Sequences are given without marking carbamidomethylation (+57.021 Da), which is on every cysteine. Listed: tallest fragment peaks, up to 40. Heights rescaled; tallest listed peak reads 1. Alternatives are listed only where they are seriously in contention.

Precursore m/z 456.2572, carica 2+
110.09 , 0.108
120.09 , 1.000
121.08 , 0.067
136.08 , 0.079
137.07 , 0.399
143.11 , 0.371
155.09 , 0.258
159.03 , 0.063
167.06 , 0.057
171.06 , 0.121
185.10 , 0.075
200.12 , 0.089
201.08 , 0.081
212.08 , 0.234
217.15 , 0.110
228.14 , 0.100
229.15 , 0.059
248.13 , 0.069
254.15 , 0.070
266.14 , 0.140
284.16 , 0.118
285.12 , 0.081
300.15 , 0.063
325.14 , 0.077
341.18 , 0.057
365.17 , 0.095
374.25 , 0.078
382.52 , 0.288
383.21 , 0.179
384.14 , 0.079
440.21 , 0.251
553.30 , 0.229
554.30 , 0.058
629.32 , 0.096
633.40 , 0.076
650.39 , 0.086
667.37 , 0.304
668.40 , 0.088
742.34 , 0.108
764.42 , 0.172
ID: FPNIGVEK[Label:13C(6)15N(2)] - very strong
Elemental formula: C36[13C]6H66N8[15N]2O12
Monoisotopic mass: 910.5004 Da
Precursor error: -0.6 ppm
Explained intensity: 43%
Backbone bonds with an ion: 7 of 7
Source protein: Disintegrin and metalloproteinase domain-containing protein 10 (ADAM10, O14672)
Position in protein: 292-299
Protein's organism: Homo sapiens
Observed mass: 910.500 Da
Peak annotations: y1-H2O 137.07; y1 155.09; a2 217.15; y2-H2O 266.14; y2 284.16; y6-H2O(2+) 325.14; b3-H2O 341.18; y3-H2O 365.17; y3 383.21; y4 440.21; y5 553.30; y5 13C 554.30; y6-NH3 650.39; y6 667.37; y6 13C 668.40; y7 764.42

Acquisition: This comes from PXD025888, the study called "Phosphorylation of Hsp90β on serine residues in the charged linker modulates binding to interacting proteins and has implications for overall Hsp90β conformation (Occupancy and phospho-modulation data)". Species of origin: Homo sapiens. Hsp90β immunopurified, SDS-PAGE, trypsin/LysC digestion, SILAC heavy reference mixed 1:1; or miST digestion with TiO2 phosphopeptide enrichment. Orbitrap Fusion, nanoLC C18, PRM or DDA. Spectra from Orbitrap Fusion. Low-resolution MS/MS; allow 0.5 m/z on fragment masses.